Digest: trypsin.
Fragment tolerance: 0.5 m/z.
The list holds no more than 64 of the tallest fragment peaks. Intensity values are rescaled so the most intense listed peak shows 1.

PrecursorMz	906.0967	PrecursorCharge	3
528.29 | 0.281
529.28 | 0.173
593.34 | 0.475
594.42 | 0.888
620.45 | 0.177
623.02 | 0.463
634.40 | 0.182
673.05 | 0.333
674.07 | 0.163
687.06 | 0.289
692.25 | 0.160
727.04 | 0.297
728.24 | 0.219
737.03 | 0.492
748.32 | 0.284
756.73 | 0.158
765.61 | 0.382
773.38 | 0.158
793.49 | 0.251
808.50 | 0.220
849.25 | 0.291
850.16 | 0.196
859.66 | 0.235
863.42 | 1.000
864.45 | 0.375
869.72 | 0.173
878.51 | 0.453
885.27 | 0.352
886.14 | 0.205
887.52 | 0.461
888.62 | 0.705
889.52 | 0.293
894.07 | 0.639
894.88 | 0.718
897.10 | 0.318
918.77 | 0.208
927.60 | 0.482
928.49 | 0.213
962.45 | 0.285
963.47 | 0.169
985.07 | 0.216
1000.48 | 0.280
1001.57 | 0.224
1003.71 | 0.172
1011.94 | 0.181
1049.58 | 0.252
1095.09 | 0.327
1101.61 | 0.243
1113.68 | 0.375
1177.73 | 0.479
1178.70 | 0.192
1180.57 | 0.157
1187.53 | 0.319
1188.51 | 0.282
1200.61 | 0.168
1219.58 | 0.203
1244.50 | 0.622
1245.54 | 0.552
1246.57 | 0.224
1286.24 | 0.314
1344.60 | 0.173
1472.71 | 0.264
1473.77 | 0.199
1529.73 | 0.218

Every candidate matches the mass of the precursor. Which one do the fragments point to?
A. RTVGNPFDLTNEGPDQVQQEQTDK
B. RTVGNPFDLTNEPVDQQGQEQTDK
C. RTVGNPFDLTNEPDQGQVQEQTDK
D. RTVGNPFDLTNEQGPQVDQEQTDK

Choose D, RTVGNPFDLTNEQGPQVDQEQTDK. Matched fragment ions of the b and y series: 15 for A, 15 for B, 15 for C and 26 for D.

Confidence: near certain
Peak annotations:
863.42: y(7)+
594.42: y(10)++
1244.50: y(11)+
1245.54: y(11)+ M+1
737.03: b(13)++
927.60: b(17)++
1177.73: b(21)++
623.02: y(11)++
887.52: b(8)+
765.61: b(14)++
864.45: y(7)+ M+1
1113.68: b(20)++
673.05: b(12)++
1095.09: y(19)++
1187.53: y(10)+
687.06: y(12)++
962.45: y(8)+
748.32: y(6)+
1188.51: y(10)+ M+1
528.29: b(5)+
1000.48: b(9)+
1472.71: b(13)+
1101.61: b(10)+
1001.57: b(9)+ M+1
808.50: y(14)++
1529.73: b(14)+
985.07: b(18)++
1473.77: b(13)+ M+1
620.45: y(5)+
1344.60: b(12)+
963.47: y(8)+ M+1
1180.57: y(21)++